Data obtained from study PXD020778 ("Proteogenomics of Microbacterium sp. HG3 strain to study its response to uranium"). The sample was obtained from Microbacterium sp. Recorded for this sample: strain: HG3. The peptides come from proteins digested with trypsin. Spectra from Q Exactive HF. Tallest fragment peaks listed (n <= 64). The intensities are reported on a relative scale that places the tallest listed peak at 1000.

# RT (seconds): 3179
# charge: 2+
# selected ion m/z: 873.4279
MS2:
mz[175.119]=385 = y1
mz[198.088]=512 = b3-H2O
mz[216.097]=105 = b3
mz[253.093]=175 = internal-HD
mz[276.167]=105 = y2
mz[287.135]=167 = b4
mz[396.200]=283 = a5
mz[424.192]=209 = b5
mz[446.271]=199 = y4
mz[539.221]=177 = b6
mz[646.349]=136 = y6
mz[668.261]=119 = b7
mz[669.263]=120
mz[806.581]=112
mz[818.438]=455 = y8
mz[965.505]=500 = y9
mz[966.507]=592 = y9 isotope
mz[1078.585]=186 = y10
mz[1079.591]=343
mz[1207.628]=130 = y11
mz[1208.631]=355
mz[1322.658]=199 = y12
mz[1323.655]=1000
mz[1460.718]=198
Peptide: GSAAHDELFATAEGITR - very strong
Mods: none
Chemical formula: C74H116N22O27
Precursor error: +1.8 ppm
Bond coverage: 11 of 16
Stretches of unproven order: G1-A3, A10-T11, A12-E13, G14-I15